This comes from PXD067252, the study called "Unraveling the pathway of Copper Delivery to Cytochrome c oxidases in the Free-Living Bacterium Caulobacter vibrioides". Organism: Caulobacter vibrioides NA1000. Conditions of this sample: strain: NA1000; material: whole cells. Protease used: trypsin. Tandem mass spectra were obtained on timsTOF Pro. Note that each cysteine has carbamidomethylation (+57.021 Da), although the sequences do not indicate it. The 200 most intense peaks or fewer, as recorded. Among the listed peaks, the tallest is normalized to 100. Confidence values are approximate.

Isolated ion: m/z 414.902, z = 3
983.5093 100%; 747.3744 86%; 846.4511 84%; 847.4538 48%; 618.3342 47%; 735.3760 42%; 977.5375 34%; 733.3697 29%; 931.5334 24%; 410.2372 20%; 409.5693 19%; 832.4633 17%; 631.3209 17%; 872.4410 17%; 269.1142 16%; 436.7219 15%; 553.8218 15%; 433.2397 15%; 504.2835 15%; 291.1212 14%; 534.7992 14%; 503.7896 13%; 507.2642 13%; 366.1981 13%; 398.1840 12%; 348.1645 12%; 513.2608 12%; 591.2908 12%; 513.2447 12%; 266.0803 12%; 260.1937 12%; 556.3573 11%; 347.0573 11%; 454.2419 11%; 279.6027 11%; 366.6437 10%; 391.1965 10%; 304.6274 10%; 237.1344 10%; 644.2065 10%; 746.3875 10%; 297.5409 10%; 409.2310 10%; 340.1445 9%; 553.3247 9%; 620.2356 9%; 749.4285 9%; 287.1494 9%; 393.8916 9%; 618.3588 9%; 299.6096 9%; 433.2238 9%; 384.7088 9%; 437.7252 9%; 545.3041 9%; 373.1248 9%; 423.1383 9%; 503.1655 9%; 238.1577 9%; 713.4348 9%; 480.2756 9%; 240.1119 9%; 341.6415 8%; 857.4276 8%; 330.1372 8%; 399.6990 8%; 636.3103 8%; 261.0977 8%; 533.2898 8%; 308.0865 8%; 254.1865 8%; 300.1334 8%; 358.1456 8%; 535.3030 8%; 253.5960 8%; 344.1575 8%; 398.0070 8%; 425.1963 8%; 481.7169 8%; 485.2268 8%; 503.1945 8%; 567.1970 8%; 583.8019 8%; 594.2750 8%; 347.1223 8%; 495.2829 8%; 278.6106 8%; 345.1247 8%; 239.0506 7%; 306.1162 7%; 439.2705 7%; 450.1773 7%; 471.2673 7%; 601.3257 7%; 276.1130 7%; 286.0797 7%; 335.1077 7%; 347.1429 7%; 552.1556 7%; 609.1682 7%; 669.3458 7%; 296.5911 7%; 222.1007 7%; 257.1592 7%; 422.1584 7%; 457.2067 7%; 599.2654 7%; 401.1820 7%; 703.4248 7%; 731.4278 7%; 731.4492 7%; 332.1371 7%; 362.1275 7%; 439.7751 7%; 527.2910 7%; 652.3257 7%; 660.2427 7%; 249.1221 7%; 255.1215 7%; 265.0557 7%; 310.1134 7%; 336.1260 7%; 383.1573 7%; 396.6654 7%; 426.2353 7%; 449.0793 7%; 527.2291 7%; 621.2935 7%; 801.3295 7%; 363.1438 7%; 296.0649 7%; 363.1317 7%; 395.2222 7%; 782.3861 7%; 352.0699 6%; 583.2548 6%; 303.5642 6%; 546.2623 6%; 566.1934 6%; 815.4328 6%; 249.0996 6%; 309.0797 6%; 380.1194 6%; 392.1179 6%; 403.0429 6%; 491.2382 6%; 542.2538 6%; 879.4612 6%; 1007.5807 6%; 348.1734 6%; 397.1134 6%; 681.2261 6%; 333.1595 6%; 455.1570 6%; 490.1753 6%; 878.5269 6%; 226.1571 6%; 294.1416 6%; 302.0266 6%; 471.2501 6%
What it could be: {"HVEFREGKIK": "99%"}
Mods: none
Molecular formula: C56H91N17O15
Calculated mass: 1241.6881 Da
Backbone bonds with an ion: 7 of 9
Source protein: Large ribosomal subunit protein bL33 (rpmG, B8GZL9)
Residues: 46-55
Taxon: Caulobacter vibrioides
Neutral mass: 1241.684 Da
Residues whose order the peaks leave open: G7-K8, I9-K10
Fragment annotation: b2 (237.13), y2 (260.19), b3-18 (348.16), b6^2+ (399.70), precursor-17^3+ (409.23), y7^2+ (439.27), y7^2+ M+1 (439.78), y8-17^2+ (495.28), y8^2+ (503.79), b4 (513.24), y9^2+ (553.32), y5-18 (556.36), b5-17 (652.33), b5 (669.35), y6-17 (713.43), b8 (983.51)